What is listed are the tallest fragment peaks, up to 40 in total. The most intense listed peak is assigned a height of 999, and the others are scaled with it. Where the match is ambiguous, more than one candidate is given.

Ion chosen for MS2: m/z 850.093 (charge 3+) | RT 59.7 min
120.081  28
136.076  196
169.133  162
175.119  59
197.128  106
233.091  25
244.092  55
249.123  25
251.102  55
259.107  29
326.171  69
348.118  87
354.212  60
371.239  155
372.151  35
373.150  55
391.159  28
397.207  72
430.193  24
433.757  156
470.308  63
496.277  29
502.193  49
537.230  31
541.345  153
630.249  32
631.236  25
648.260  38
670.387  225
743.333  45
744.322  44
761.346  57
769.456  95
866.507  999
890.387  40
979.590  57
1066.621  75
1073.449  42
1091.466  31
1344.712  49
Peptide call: EFNEQLENSIDYSLPVEAVPVR (secure, 99%)
Mods: none | Chemical formula: C113H174N28O39 | Bond coverage: 15 of 21 | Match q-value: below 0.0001
Peak annotations:
120.081  28 = F immonium
136.076  196 = Y immonium
169.133  162 = internal PV-CO
175.119  59 = y1
197.128  106 = internal PV
233.091  25 = internal YS-H2O
244.092  55 = internal NE
249.123  25 = a2
251.102  55 = internal YS
259.107  29 = b2-H2O
326.171  69 = internal PVE
348.118  87 = ?
354.212  60 = y3-NH3
371.239  155 = y3
372.151  35 = internal NEQ
373.150  55 = b3-H2O
391.159  28 = b3
397.207  72 = internal PVEA
430.193  24 = internal NSID
433.757  156 = y8^2
470.308  63 = y4
496.277  29 = internal PVEAV
502.193  49 = b4-H2O
537.230  31 = ?
541.345  153 = y5
630.249  32 = b5-H2O
631.236  25 = b5-NH3
648.260  38 = b5
670.387  225 = y6
743.333  45 = b6-H2O
744.322  44 = b6-NH3
761.346  57 = b6
769.456  95 = y7
866.507  999 = y8
890.387  40 = b7
979.590  57 = y9
1066.621  75 = y10
1073.449  42 = b9-H2O
1091.466  31 = b9
1344.712  49 = y12

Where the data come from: Proteins were proteolysed with trypsin. MS2 spectra: HCD, acquired on Q Exactive.